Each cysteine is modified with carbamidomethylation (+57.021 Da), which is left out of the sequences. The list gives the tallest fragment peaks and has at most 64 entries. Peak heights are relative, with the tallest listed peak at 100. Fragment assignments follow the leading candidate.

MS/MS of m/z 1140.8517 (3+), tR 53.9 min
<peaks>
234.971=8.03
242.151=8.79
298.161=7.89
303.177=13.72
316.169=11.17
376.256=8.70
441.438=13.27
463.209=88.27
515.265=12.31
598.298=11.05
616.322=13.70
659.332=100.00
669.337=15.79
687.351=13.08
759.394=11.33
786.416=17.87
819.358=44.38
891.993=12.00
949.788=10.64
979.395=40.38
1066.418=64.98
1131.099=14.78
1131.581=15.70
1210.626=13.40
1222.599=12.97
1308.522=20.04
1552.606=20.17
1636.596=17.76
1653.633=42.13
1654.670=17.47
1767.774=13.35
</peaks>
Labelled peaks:
- y(2), 303.177
- y(3), 463.209
- y(5), 659.332
- y(6), 819.358
- y(7), 979.395
- y(8), 1066.418
- y(10), 1308.522
- y(12), 1552.606
- y(13), 1653.633
- b(3), 316.169
- b(6), 515.265
- b(7), 616.322
- b(8), 687.351
- b(9), 786.416
- y(13)-NH3, 1636.596
- b(3)-H2O, 298.161
- b(7)-H2O, 598.298
- b(8)-H2O, 669.337
- QL internal, 242.151
First choice: AMLAGATAVYSQFITQLTDENQSCCPVCQR at M+1
Estimated probability: 60%
Other candidates: AMLAGATAVYSQ(deam)FITQLTDENQSCCPVCQR 15%; AMLAGATAVYSQFITQ(deam)LTDENQSCCPVCQR 10%
Source protein: DNA repair protein RAD50 (RAD50, Q92878); Organism: Homo sapiens; Precursor neutral mass: 3419.533 Da (M+1 peak)

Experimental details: The sample analysed here came from Homo sapiens. Sample details: run type: fraction series; strain: MHCC97H; material: cells; health: hepatocellular carcinoma; method: Q Exactive, data-dependent LC-MS/MS; fraction: fraction 18. Fragmented by HCD.